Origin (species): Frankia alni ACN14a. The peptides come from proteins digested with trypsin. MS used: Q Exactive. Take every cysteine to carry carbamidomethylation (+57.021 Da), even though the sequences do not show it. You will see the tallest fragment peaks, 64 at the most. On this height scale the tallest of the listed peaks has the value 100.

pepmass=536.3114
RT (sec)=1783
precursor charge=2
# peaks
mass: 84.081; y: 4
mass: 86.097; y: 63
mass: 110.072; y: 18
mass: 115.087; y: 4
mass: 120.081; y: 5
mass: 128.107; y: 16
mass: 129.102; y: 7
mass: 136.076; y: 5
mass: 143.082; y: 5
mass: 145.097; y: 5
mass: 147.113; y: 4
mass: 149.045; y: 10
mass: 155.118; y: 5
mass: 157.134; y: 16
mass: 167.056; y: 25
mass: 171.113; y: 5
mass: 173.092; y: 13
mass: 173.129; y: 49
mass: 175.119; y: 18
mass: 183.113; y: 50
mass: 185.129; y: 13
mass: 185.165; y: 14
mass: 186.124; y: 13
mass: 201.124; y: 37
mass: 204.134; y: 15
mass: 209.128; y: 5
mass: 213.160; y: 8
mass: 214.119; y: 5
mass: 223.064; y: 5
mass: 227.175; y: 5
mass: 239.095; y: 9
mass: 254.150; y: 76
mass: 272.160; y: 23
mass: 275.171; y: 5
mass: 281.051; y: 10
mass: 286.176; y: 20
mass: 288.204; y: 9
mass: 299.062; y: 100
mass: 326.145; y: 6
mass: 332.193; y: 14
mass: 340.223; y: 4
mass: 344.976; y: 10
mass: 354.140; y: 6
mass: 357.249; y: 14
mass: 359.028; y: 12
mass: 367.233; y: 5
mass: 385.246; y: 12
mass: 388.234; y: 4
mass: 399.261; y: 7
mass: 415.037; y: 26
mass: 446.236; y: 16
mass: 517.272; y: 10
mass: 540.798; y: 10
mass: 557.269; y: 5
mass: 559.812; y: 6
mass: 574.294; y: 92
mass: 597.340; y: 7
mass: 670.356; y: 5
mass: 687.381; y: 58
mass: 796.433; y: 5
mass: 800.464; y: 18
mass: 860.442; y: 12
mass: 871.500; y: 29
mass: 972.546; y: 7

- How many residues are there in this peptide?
  Residues: 12.

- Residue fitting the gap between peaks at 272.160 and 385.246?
  Observed 113.086, residue mass 113.084, matched to leucine or isoleucine (L/I).

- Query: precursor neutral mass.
  The value is 1070.608 Da, the product of (m/z − 1.00728) and 2.

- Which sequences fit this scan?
  VTALLGANGAGK 0.99

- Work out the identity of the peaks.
  y7 at 574.29, b3-H2O at 254.15, imm. L/I at 86.10, y8 at 687.38, b2-H2O at 183.11, a2 at 173.13, b2 at 201.12, y10 at 871.50, b3 at 272.16, internal TAL at 286.18, y9 at 800.46, internal AL-CO at 157.13, y5 at 446.24, y2 at 204.13, y4 at 332.19, a4 at 357.25, internal AL at 185.13, internal TA at 173.09, y2-H2O at 186.12, b4 at 385.25, y6 at 517.27, y1-H2O at 129.10, internal TALL at 399.26, y11 at 972.55, b4-H2O at 367.23, internal LG at 171.11, y3 at 275.17, y7-NH3 at 557.27, y8-NH3 at 670.36, internal TA-CO at 145.10, internal LL at 227.18, imm. K-NH3 at 84.08, y1 at 147.11

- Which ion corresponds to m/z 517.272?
  m/z 517.272 = y6; the last 6 residues (ANGAGK), charge 1+.

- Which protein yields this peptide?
  ABC transporter ATP-binding protein (FRAAL1483, Q0RQN4), residues 35 to 46.

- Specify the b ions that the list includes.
  b2, b3 and b4.